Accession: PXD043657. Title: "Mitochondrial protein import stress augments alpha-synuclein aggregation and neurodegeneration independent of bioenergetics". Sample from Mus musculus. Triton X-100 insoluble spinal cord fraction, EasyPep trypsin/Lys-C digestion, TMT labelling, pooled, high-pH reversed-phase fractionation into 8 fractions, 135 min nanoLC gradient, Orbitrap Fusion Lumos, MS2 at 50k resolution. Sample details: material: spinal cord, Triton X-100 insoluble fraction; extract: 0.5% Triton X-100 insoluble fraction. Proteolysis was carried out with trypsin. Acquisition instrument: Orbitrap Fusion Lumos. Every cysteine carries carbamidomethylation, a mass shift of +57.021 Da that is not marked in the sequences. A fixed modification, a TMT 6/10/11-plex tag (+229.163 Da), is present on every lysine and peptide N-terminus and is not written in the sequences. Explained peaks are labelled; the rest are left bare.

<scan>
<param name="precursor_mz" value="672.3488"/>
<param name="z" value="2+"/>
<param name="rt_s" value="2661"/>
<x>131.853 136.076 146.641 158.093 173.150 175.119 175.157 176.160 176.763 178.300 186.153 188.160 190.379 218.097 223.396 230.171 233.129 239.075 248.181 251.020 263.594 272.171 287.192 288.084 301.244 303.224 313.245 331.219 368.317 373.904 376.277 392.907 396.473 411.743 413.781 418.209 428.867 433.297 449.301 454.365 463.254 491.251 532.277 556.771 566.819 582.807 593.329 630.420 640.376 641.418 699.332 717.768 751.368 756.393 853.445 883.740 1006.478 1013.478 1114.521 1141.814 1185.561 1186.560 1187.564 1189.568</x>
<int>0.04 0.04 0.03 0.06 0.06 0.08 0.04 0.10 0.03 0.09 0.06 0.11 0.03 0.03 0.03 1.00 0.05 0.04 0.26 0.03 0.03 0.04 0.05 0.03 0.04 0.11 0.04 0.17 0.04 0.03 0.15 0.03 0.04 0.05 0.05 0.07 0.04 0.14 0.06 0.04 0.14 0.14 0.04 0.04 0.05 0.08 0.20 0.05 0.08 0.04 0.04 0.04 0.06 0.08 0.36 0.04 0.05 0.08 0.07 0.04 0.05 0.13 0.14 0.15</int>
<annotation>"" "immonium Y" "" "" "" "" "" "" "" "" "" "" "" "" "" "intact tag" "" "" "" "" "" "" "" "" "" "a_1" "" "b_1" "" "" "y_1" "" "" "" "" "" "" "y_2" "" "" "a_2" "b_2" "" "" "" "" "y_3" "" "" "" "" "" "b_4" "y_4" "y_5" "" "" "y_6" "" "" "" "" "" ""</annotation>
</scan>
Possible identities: {"TCPYCGK": "99%"}
Modifications: only the fixed ones
Precursor error: +3.8 ppm
Share of listed intensity explained: 48%
Cleavages seen: 6 of 6
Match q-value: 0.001
Protein match: E3 ubiquitin-protein ligase KCMF1 (Kcmf1, Q80UY2)
Protein positions: 79-85